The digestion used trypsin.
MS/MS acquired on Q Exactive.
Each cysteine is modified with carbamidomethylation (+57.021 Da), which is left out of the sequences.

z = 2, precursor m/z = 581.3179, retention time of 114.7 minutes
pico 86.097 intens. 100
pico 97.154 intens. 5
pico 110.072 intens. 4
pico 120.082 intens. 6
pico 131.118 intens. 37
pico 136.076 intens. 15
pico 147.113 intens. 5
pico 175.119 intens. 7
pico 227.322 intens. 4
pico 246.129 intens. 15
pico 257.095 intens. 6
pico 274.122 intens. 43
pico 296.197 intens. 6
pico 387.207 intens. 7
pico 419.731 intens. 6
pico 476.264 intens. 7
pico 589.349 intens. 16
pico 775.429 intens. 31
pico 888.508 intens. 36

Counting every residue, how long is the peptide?
9 amino acid residues.

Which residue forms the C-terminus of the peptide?
The residue is arginine (R).

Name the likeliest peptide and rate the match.
LCLWIMGLR
Reliability: 99%

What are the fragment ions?
| m/z | ion |
|---|---|
| 175.119 | y_1 +R |
| 476.264 | y_4 +MGL |
| 589.349 | y_5 +I |
| 775.429 | y_6 +W |
| 888.508 | y_7 +L |
| 274.122 | b_2 +LC |
| 387.207 | b_3 +L |
| 246.129 | a_2 |
| 86.097 | immonium L/I |

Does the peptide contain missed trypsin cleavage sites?
No missed sites.